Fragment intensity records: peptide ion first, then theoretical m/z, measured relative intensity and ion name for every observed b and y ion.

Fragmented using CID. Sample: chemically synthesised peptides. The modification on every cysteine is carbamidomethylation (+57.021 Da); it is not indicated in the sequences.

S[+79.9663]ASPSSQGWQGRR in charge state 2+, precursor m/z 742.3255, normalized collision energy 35
658.826 [100] [y12++]
579.792 [75] [y10++]
623.308 [59] [y11++]
702.379 [21] [y5+]
531.265 [6] [y9++]
725.250 [5] [b7+]
444.233 [4] [y7++]
487.749 [4] [y8++]
655.270 [3] [b12++]
759.401 [3] [y6+]
1309.532 [2] [b12+]
388.242 [1] [y3+]
516.300 [1] [y4+]

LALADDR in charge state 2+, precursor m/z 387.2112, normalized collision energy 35
589.294 [100] [y5+]
185.128 [40] [b2+]
476.210 [32] [y4+]
295.151 [20] [y5++]
298.213 [13] [b3+]
405.173 [13] [y3+]
369.250 [8] [b4+]
290.146 [7] [y2+]
660.331 [7] [y6+]
484.277 [6] [b5+]
175.119 [2] [y1+]

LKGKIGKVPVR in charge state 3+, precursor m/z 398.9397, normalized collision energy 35
477.316 [100] [y9++]
541.364 [48] [y10++]
371.240 [31] [y3+]
412.789 [12] [b8++]
470.309 [12] [y4+]
363.255 [11] [b7++]
186.124 [6] [y3++]
242.186 [6] [b2+]
384.758 [6] [y7++]
299.208 [3] [b3+]
768.509 [3] [y7+]
175.119 [2] [y1+]
235.658 [2] [y4++]
510.850 [2] [b10++]
655.425 [2] [y6+]
274.187 [1] [y2+]
448.806 [1] [y8++]
597.408 [1] [b6+]
725.503 [1] [b7+]

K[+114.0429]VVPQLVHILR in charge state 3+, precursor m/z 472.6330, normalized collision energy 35
538.346 [100] [y4+]
488.309 [34] [y8++]
269.671 [17] [b4++]
441.282 [15] [b3+]
637.414 [12] [y5+]
401.287 [11] [y3+]
666.393 [11] [b5+]
779.477 [10] [b6+]
342.214 [8] [b2+]
390.242 [7] [b6++]
319.211 [6] [y5++]
508.306 [6] [b8++]
878.557 [6] [y7+]
750.498 [5] [y6+]
288.203 [4] [y2+]
375.753 [4] [y6++]
439.777 [4] [b7++]
587.377 [4] [y10++]
333.700 [3] [b5++]
175.119 [2] [y1+]
621.390 [2] [b10++]
975.610 [2] [y8+]
564.848 [1] [b9++]

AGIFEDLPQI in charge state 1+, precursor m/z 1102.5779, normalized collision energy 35
746.372 [100] [b7+]
971.483 [34] [b9+]
633.288 [26] [b6+]
357.213 [11] [y3+]
843.425 [7] [b8+]
470.297 [5] [y4+]
518.261 [3] [b5+]
714.367 [3] [y6+]
585.324 [2] [y5+]
861.435 [1] [y7+]
974.519 [1] [y8+]

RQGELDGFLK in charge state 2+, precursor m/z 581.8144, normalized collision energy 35
699.342 [100] [b6+]
464.287 [83] [y4+]
903.432 [61] [b8+]
1016.516 [58] [b9+]
756.363 [17] [b7+]
260.197 [14] [y2+]
471.231 [13] [b4+]
692.398 [7] [y6+]
452.220 [6] [b8++]
878.462 [4] [y8+]
1006.520 [4] [y9+]
407.265 [3] [y3+]
378.685 [2] [b7++]
285.167 [1] [b2+]

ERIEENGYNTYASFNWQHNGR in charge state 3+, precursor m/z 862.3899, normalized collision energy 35
1145.524 [100] [y9+]
797.380 [97] [y6+]
483.242 [87] [y4+]
611.301 [87] [y5+]
911.423 [77] [y7+]
603.773 [74] [b10++]
1216.561 [74] [y10+]
828.385 [71] [b7+]
657.320 [55] [b5+]
1120.493 [52] [b18++]
771.363 [45] [b6+]
964.925 [45] [y16++]
346.183 [42] [y3+]
608.784 [42] [y10++]
1058.491 [42] [y8+]
528.278 [39] [b4+]
553.249 [39] [b9++]
879.393 [39] [y14++]
1206.539 [39] [b10+]
573.265 [35] [y9++]
991.448 [35] [b8+]
690.316 [32] [y11++]
740.839 [32] [y12++]
764.339 [32] [b13++]
1105.491 [32] [b9+]
529.749 [29] [y8++]
1369.602 [29] [b11+]
685.305 [26] [b11++]
399.235 [23] [b3+]
987.935 [23] [b16++]
1029.446 [23] [y17++]
1177.515 [23] [b19++]
1440.639 [23] [b12+]
496.228 [19] [b8++]
720.823 [19] [b12++]
1150.509 [19] [y19++]
1379.624 [19] [y11+]
456.215 [16] [y7++]
1206.025 [16] [b20++]
329.164 [13] [b5++]
894.895 [13] [b15++]
1480.672 [13] [y12+]
1527.671 [13] [b13+]
386.185 [10] [b6++]
837.873 [10] [b14++]
1051.964 [10] [b17++]
1093.967 [10] [y18++]
1674.740 [10] [b14+]
1788.782 [10] [b15+]
242.125 [6] [y4++]
264.642 [6] [b4++]
414.696 [6] [b7++]
1228.560 [6] [y20++]
286.151 [3] [b2+]
907.903 [3] [y15++]
1594.715 [3] [y13+]

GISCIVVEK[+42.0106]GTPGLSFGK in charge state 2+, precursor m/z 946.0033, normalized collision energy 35
705.393 [100] [y7+]
1186.614 [60] [b11+]
863.462 [52] [y9+]
1028.544 [34] [b9+]
1162.610 [34] [y11+]
1261.679 [26] [y12+]
1033.568 [23] [y10+]
806.441 [22] [y8+]
1085.566 [15] [b10+]
1360.747 [14] [y13+]
1453.772 [14] [b14+]
438.235 [12] [y4+]
729.396 [12] [b7+]
858.439 [12] [b8+]
630.328 [8] [b6+]
1540.804 [6] [b15+]
1687.872 [6] [b16+]
351.203 [5] [y3+]
608.340 [4] [y6+]
860.951 [4] [y16++]
551.319 [3] [y5+]
531.260 [2] [b5+]
817.435 [2] [y15++]
1473.831 [2] [y14+]
1744.894 [2] [b17+]
418.175 [1] [b4+]
517.287 [1] [y10++]
727.390 [1] [b14++]
917.493 [1] [y17++]
1283.666 [1] [b12+]
1340.688 [1] [b13+]

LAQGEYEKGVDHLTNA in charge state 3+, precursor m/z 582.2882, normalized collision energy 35
716.839 [100] [y13++]
780.868 [79] [y14++]
828.405 [42] [b15++]
771.383 [31] [b14++]
816.387 [27] [y15++]
185.128 [8] [b2+]
720.859 [8] [b13++]
623.807 [7] [y11++]
555.289 [5] [y5+]
670.315 [5] [y6+]
313.187 [4] [b3+]
538.275 [4] [b10++]
477.754 [3] [y9++]
664.318 [3] [b12++]
688.328 [3] [y12++]
204.098 [2] [y2+]
488.740 [2] [b9++]
499.251 [2] [b5+]
542.275 [2] [y10++]
662.314 [2] [b6+]
791.357 [2] [b7+]
826.405 [2] [y8+]
305.146 [1] [y3+]

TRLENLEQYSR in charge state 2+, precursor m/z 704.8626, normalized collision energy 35
682.315 [100] [y5+]
856.452 [64] [b7+]
909.442 [58] [y7+]
553.273 [49] [y4+]
1151.569 [39] [y9+]
500.283 [29] [b4+]
984.511 [26] [b8+]
1038.485 [21] [y8+]
795.400 [17] [y6+]
1234.606 [15] [b10+]
727.410 [13] [b6+]
1147.574 [13] [b9+]
614.326 [11] [b5+]
425.214 [10] [y3+]
654.339 [10] [y10++]
258.156 [9] [b2+]
371.240 [5] [b3+]
262.151 [4] [y2+]
576.288 [4] [y9++]
574.291 [3] [b9++]
617.807 [3] [b10++]
428.730 [2] [b7++]
455.225 [2] [y7++]
519.746 [2] [y8++]
492.759 [1] [b8++]

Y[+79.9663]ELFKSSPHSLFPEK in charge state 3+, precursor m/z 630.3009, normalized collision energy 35
373.208 [100] [y3+]
720.393 [74] [y6+]
702.370 [68] [y12++]
758.912 [63] [y13++]
564.788 [51] [y10++]
871.895 [41] [b14++]
486.164 [36] [b3+]
477.756 [33] [y8++]
585.255 [29] [b9++]
429.229 [25] [y7++]
520.277 [24] [y4+]
685.313 [24] [b11++]
857.452 [18] [y7+]
521.272 [15] [y9++]
823.433 [15] [y14++]
1032.444 [12] [b8+]
954.504 [11] [y8+]
276.155 [9] [y2+]
516.726 [8] [b8++]
761.327 [8] [b5+]
935.391 [8] [b7+]
1128.568 [8] [y10+]
633.232 [7] [b4+]
807.374 [6] [b13++]
1041.536 [6] [y9+]
468.199 [5] [b7++]
848.359 [5] [b6+]
381.167 [4] [b5++]
1516.816 [4] [y13+]
360.700 [2] [y6++]
1169.503 [2] [b9+]
1369.619 [2] [b11+]
424.683 [1] [b6++]